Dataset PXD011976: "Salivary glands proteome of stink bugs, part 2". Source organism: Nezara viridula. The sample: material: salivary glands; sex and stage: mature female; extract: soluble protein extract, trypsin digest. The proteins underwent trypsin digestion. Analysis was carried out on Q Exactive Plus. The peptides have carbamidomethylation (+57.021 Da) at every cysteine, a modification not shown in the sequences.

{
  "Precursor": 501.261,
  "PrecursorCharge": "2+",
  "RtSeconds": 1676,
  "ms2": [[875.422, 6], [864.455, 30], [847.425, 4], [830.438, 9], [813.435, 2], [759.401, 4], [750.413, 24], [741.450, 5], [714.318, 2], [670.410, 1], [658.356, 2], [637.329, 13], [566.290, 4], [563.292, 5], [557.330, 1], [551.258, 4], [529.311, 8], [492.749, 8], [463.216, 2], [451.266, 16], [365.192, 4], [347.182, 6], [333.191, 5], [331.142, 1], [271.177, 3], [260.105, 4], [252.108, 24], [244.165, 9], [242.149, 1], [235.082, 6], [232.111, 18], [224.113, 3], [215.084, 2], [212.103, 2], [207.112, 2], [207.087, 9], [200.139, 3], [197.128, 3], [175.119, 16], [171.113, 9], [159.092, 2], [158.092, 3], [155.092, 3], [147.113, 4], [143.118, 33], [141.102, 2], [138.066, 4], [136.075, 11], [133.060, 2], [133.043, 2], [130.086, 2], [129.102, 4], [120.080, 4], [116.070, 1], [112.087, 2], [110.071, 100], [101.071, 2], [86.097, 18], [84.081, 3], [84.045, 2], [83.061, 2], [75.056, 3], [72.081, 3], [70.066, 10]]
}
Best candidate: HNLADYLR
Confidence: secure
PTMs: none; Share of listed intensity explained: 60%; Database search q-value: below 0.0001; Protein's organism: Nezara viridula; Residues the ladder does not order: none
Interpreted peaks:
  175.119 y(1)+
  451.266 y(3)+
  566.290 y(4)+
  637.329 y(5)+
  750.413 y(6)+
  864.455 y(7)+
  252.108 b(2)+
  365.192 b(3)+
  551.258 b(5)+
  714.318 b(6)+
  158.092 y(1)-NH3+
  271.177 y(2)-NH3+
  847.425 y(7)-NH3+
  235.082 b(2)-NH3+
  347.182 b(3)-H2O+
  224.113 a(2)+
  492.749 parent-NH3++
  463.216 int(LADY)
  86.097 Imm-L/I
  110.071 Imm-H
  112.087 Imm-R-NH3
  136.075 Imm-Y
Likely co-fragmented peptide: GIATEPVWK, charge 2, m/z 500.78; its peaks: y(1)+ 147.113, b(2)+ 171.113, b(3)+ 242.149, y(2)+ 333.191, y(4)+ 529.311, y(5)+ 658.356, y(6)+ 759.401, y(7)+ 830.438